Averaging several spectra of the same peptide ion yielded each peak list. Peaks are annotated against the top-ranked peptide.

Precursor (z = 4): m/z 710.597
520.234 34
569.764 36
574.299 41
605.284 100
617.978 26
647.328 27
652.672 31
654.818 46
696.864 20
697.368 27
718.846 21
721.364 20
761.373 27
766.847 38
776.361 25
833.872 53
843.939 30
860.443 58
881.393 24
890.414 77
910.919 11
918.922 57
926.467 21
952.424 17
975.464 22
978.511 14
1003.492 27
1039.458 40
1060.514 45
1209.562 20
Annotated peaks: y7 = 721.364 | y8 = 881.393 | y9 = 952.424 | y10 = 1039.458 | y10^2 = 520.234 | y11^2 = 569.764 | y12 = 1209.562 | y12^2 = 605.284 | y13^2 = 654.818 | y14^2 = 718.846 | y15^2 = 776.361 | y16^2 = 833.872 | y18^2 = 918.922 | y19^2 = 975.464 | b5 = 647.328 | b6 = 761.373 | b7 = 890.414 | b8 = 1003.492 | b9 = 1060.514
Peptide: FKEEINELGLDDQVAVSAC(cam)SHVGGHK
Confidence: 0.99
Monoisotopic mass: 2838.3607 Da

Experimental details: Biological source: Zea mays. Fragmentation: CID.